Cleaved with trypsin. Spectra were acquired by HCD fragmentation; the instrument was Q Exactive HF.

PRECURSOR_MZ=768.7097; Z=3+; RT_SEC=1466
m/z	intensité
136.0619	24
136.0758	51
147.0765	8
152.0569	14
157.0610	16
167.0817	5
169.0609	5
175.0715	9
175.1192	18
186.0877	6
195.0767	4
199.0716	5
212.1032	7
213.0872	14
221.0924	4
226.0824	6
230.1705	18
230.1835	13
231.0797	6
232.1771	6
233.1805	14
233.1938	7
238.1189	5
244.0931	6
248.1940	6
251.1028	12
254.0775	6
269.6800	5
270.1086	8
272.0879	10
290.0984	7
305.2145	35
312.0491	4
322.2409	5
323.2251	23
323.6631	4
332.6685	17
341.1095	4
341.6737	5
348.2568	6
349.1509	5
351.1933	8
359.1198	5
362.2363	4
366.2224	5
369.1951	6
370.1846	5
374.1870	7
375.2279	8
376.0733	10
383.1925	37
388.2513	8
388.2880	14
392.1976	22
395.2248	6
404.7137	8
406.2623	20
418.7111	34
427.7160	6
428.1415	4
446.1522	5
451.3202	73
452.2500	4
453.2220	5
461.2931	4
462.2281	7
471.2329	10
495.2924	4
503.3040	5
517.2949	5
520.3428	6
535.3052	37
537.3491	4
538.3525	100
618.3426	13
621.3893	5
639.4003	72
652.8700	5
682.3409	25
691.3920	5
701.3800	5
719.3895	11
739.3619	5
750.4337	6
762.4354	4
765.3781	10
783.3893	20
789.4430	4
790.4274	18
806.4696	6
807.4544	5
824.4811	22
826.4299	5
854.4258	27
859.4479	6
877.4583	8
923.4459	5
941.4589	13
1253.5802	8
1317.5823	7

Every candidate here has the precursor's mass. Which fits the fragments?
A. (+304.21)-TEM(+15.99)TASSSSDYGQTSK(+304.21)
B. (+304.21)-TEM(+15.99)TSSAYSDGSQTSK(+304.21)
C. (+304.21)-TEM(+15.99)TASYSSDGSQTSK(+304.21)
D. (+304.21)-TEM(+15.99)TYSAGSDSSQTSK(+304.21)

The answer is A. Match counts for b and y ions: 12 for A, 8 for B, 10 for C and 8 for D.

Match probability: 0.99
Peaks accounted for:
- 136.0758: imm(Y)
- 147.0765: internal-SS-CO
- 157.0610: internal-SS-H2O
- 175.0715: internal-SS
- 186.0877: internal-GQ
- 221.0924: internal-YG
- 269.6800: y2++
- 272.0879: internal-SSD-H2O
- 290.0984: internal-SSD
- 305.2145: whole tag
- 349.1509: internal-YGQ
- 375.2279: y4-H2O++
- 406.2623: b1
- 451.3202: y1
- 517.2949: b2-H2O
- 520.3428: y2-H2O
- 535.3052: b2
- 538.3525: y2
- 618.3426: b3-CH4SO
- 621.3893: y3-H2O
- 639.4003: y3
- 682.3409: b3
- 719.3895: b4-CH4SO
- 750.4337: y4-NH3
- 765.3781: b4-H2O
- 783.3893: b4
- 790.4274: b5-CH4SO
- 806.4696: y5-H2O
- 807.4544: y5-NH3
- 824.4811: y5
- 826.4299: a5
- 854.4258: b5
- 877.4583: b6-CH4SO
- 923.4459: b6-H2O
- 941.4589: b6
- 1253.5802: b10-CH4SO
- 1317.5823: b10